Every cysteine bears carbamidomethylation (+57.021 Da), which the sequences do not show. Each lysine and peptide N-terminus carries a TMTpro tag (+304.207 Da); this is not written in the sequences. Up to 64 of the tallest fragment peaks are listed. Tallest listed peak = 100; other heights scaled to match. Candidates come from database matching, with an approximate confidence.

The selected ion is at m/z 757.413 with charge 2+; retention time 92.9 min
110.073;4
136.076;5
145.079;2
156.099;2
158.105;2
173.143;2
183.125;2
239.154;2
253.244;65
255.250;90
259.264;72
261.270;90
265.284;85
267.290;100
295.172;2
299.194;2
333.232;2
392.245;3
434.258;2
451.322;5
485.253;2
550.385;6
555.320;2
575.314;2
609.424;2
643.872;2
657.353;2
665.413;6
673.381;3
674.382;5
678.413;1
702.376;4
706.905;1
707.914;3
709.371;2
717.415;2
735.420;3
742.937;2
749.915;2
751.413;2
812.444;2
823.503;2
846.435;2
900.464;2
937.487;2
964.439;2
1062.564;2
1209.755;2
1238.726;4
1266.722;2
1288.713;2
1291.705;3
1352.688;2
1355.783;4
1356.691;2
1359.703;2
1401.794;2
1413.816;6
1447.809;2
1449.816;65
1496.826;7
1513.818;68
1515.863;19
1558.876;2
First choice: SYFM[Oxidation]DVK (85%)
Elemental formula: C57[13C]14H110N10[15N]4O19S
Bond coverage: 5 of 6
Measured neutral mass: 1512.811 Da
Specificity: one end was not made by the enzyme
Stretches of unproven order: Y2-F3
Assignments: 1513.818: precursor, 550.385: y2, 665.413: y3, 674.382: a3, 136.076: Y immonium, 451.322: y1, 702.376: b3, 392.245: b1, 964.439: b5, 812.444: y4

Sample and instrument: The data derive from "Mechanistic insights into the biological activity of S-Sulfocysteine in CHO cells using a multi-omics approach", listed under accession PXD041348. Taxonomy: Cricetulus griseus. Recorded for this sample: run type: fraction series; strain: CHO-K1 GS; material: cells; extract: tryptic peptides, high pH reversed-phase fraction; fraction: fraction 3. The peptides come from proteins digested with trypsin. Instrument used: timsTOF Pro.